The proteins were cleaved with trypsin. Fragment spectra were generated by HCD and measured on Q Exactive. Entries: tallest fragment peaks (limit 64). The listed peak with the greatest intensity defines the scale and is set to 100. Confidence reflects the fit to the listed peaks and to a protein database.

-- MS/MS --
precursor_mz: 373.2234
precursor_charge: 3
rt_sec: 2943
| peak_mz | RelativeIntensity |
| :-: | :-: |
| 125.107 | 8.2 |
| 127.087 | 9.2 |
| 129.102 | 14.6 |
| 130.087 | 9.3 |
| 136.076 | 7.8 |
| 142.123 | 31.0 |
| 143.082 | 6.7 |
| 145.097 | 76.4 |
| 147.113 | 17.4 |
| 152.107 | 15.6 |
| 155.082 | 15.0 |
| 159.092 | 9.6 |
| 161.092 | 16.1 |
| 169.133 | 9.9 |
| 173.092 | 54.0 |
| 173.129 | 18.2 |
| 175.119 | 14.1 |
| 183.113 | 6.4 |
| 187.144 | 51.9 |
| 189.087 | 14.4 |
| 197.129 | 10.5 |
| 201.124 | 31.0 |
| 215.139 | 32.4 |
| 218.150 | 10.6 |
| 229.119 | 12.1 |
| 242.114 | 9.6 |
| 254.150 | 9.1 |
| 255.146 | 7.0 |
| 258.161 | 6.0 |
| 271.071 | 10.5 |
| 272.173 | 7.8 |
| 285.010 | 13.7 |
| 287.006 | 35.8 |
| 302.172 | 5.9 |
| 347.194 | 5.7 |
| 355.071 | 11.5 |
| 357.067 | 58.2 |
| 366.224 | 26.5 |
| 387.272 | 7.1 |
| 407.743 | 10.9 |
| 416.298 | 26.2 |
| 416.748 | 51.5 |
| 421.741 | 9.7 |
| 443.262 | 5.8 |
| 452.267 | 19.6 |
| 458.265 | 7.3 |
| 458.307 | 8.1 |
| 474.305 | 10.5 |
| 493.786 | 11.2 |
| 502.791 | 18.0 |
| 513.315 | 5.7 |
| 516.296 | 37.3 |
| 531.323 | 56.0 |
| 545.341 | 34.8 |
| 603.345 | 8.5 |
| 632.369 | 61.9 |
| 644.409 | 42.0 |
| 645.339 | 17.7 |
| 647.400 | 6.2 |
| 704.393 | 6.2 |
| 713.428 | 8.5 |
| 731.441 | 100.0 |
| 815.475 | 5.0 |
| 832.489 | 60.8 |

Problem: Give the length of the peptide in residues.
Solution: 10 residues in total.

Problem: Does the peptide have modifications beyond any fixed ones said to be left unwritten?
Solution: No reportable modification.

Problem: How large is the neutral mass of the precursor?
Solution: Result 1116.648 Da; calc: (m/z − 1.00728) × 3.

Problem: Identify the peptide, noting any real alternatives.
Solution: LTATSIDRLK - 99%

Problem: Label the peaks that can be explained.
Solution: 147.113 -> y1+, 416.298 -> y3+, 531.323 -> y4+, 644.409 -> y5+, 731.441 -> y6+, 366.224 -> y6++, 832.489 -> y7+, 416.748 -> y7++, 452.267 -> y8++, 502.791 -> y9++, 215.139 -> b2+, 129.102 -> y1-H2O+, 130.087 -> y1-NH3+, 513.315 -> y4-H2O+, 713.428 -> y6-H2O+, 407.743 -> y7-H2O++, 443.262 -> y8-H2O++, 493.786 -> y9-H2O++, 197.129 -> b2-H2O+, 187.144 -> a2+, 145.097 -> internal TA-CO, 155.082 -> internal TA-H2O, 161.092 -> internal TS-CO, 173.092 -> internal TA, 173.129 -> internal SI-CO, 183.113 -> internal SI-H2O, 189.087 -> internal TS, 201.124 -> internal SI, 229.119 -> internal ID, 302.172 -> internal TSI

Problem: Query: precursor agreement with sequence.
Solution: Referenced to the computed m/z of 373.2240, the error is -1.7 ppm.